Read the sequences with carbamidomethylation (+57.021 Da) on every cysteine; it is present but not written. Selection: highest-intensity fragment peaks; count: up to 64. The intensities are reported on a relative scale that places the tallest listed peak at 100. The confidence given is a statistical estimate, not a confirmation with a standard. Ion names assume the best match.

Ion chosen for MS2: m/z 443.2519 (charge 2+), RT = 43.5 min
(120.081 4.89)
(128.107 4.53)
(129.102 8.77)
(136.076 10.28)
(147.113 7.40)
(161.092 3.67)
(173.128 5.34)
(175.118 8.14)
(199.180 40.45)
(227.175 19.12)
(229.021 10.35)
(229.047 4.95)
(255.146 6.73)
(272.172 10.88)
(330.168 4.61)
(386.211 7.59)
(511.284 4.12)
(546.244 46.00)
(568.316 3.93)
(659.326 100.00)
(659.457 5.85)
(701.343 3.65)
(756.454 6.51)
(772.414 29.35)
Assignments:
  175.12 y1
  272.17 y2
  386.21 y3
  546.24 y4
  659.33 y5
  330.17 y5^2+
  772.41 y6
  227.18 b2
  255.15 y2-17
  199.18 a2
Plausible peptides:
* LLLCNPR	high
Modified residues: only the fixed ones
Calculated mass: 884.4902 Da
Explained intensity: 76%
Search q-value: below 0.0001
Protein: Neurofibromin (NF1, P21359)
Residues: 506-512
Organism: Homo sapiens
Observed mass: 884.489 Da

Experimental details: Taxon: Homo sapiens. Recorded for this sample: material: frontal cortex; clinical group: Alzheimer's disease. Peptides were produced with trypsin as the protease. Note that the data were acquired on Orbitrap Eclipse with HCD fragmentation.